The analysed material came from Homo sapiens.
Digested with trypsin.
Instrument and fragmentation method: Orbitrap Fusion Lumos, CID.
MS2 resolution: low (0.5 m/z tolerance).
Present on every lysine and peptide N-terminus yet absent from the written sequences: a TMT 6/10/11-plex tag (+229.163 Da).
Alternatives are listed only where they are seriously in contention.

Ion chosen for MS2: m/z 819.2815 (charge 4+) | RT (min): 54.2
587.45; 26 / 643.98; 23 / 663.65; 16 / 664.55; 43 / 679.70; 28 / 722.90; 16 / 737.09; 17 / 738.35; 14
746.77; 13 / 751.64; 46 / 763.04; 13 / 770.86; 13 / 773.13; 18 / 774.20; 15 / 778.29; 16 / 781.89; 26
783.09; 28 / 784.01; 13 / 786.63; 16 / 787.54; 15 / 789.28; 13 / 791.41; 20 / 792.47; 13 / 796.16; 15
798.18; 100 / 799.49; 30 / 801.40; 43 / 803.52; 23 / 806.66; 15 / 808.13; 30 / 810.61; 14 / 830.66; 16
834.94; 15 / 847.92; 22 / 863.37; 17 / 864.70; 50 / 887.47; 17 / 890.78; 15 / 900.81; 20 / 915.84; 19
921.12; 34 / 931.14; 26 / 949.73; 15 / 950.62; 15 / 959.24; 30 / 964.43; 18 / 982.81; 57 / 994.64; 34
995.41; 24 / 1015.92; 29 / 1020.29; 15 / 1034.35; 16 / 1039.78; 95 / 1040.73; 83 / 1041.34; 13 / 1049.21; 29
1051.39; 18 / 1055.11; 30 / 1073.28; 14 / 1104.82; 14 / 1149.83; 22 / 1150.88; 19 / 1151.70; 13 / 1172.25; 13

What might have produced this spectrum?
VVFLKQLASGLLLVTGPLVLNRVPLR - 99%

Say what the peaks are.
b6(2+) 587.45
b7(2+) 643.98
b8(2+) 679.70
b10(2+) 751.64
b11(2+) 808.13
y15(2+) 830.66
b12(2+) 864.70
y17(2+) 915.84
b13(2+) 921.12
y18(2+) 959.24
y25(3+) 982.81
y19(2+) 994.64
y20(2+) 1051.39

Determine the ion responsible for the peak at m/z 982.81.
m/z 982.81 is identified as y25(3+), representing the last 25 residues (VFLKQLASGLLLVTGPLVLNRVPLR), charge 3+.